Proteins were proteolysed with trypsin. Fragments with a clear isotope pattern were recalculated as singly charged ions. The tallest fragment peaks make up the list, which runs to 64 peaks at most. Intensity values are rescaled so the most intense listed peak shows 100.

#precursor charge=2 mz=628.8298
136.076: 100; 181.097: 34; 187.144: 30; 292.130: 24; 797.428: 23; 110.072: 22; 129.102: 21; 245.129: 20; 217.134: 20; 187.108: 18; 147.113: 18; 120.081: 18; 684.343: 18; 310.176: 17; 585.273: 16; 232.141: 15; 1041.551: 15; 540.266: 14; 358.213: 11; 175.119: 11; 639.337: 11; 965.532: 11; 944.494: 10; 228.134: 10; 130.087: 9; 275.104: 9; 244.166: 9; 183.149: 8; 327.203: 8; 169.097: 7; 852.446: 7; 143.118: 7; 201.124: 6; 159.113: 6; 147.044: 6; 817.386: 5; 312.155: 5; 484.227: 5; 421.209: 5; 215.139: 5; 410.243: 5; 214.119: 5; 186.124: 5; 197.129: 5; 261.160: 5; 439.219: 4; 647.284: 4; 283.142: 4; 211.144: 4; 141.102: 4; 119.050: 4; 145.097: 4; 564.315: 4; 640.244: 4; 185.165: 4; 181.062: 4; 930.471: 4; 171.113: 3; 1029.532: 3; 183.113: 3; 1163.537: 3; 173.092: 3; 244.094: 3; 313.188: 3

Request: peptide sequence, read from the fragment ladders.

The precursor ion at m/z 628.8298 carries charge 2+, so its neutral mass is 1255.645 Da.

y series, C-terminal residue first, counted from water plus a proton (19.018):
y1 147.113: +128.095 = K
y2 310.176: +163.063 = Y
y3 439.219: +129.043 = E
y4 540.266: +101.047 = T
y5 639.337: +99.071 = V
y7 852.446: +213.109 = tentatively G + R, or N + V, order unknown
y8 965.532: +113.086 = L/I
Intact peptide (MH+) less the final y ion: 291.12 = tentatively Q + Y, order unknown

The steps fix [291.12 Da]L[213.109 Da]VTEYK, where a mass stands for residues that they leave open. L stands for leucine or isoleucine, which have the same mass.

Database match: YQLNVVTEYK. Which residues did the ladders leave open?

The gap of 291.12 is YQ, calculated 291.122.
The gap of 213.109 is NV, calculated 213.111.
Calculated mass 1255.645 Da; observed 1255.645 Da.

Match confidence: 0.99
Fragment ions: y1-H2O 129.102; y1-NH3 130.087; imm. Y 136.076; y1 147.113; b2-NH3 275.104; b2 292.130; y2 310.176; int NVV 313.188; int LNV 327.203; y3-H2O 421.209; y3 439.219; y4 540.266; y5 639.337; y7 852.446; y8 965.532